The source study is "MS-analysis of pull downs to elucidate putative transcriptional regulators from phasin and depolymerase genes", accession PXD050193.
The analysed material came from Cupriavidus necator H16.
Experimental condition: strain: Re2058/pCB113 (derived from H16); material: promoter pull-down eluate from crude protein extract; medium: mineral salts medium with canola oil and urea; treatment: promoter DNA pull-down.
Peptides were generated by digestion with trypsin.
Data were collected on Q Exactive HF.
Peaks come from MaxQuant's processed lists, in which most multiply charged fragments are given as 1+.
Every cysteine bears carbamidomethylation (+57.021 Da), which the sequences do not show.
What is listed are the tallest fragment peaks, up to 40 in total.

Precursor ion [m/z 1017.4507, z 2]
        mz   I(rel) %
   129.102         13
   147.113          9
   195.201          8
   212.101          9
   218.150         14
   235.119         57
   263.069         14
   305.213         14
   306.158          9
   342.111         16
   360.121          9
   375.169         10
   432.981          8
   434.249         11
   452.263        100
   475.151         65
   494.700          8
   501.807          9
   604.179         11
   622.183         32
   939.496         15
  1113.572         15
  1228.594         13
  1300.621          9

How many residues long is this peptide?
A total of 18 residues.

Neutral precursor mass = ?
2032.887 Da; that is (m/z − 1.00728) times 2.

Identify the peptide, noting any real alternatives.
  [Gln->pyro-Glu]-QTM[Oxidation]DM[Oxidation]LADSSPNYLPHAK (confidence 0.99)

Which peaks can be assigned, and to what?
129.102 is y1-H2O; 147.113 is y1; 212.101 is PN internal; 218.150 is y2; 235.119 is PH internal; 263.069 is M[Oxidation]D internal; 306.158 is PHA internal; 342.111 is b3-H2O; 360.121 is b3; 375.169 is PNY internal; 434.249 is y4-H2O; 452.263 is y4; 475.151 is b4; 604.179 is b5-H2O; 622.183 is b5; 939.496 is y8; 1113.572 is y10; 1228.594 is y11

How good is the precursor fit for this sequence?
From the calculated m/z, 1017.4508, an error of -0.1 ppm follows.

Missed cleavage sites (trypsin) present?
Missed sites: 0.